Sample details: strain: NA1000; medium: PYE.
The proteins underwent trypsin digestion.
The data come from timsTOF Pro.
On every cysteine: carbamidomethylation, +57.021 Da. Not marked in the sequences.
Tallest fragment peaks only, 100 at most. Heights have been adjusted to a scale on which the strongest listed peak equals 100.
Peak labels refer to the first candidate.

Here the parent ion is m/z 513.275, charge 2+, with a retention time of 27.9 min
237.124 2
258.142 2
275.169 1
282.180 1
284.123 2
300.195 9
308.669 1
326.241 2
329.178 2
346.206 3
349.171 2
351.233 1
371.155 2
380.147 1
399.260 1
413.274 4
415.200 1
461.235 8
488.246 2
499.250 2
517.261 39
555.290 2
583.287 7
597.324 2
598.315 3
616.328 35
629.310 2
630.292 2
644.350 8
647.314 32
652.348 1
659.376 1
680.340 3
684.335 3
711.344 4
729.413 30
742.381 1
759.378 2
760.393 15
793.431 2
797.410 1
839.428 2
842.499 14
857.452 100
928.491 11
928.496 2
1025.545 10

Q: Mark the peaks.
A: {"258.142": "y2-17", "275.169": "y2", "282.180": "int(APL)", "329.178": "y3-17", "346.206": "y3", "415.200": "int(LWD)", "461.235": "y4", "583.287": "int(PLWDA)", "629.310": "y5-18", "630.292": "y5-17", "647.314": "y5", "652.348": "a6", "680.340": "b6", "711.344": "int(PLWDAQ)", "742.381": "y6-18", "760.393": "y6", "839.428": "y7-18", "857.452": "y7", "928.491": "y8", "1025.545": "parent"}

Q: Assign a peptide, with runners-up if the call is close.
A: PAPLWDAQK - 99%

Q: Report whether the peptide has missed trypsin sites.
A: No site was missed.

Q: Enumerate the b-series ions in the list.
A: b6.

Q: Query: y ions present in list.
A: y2, y3, y4, y5, y6, y7 and y8.